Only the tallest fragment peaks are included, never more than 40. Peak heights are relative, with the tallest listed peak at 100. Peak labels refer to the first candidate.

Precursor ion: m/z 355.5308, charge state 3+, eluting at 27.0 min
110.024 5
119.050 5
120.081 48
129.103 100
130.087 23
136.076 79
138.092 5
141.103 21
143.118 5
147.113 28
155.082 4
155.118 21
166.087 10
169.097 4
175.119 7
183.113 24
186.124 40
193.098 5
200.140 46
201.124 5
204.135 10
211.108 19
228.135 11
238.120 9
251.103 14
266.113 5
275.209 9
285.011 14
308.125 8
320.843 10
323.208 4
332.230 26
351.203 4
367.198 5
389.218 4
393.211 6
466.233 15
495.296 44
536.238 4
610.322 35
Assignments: y1-H2O at 129.103, y1-NH3 at 130.087, immonium Y at 136.076, y1 at 147.113, int GK at 186.124, a2 at 200.140, b2-NH3 at 211.108, b2 at 228.135, y2 at 275.209, y3 at 332.230, y4 at 495.296, y5 at 610.322
Shortlist:
1. NLNIDYGKK: 99%
Modifications: none | Calculated mass: 1063.5662 Da | Error: +4.1 ppm | Matched intensity: 62% | Cleavages seen: 6 of 8 | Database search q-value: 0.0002 | Measured neutral mass: 1063.571 Da

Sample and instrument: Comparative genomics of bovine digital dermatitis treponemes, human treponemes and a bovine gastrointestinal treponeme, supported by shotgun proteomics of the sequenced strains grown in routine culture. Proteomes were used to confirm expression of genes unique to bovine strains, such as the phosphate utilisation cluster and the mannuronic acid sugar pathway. Recorded for this sample: material: cell pellet. Digestion was done with trypsin. MS instrument: Q Exactive.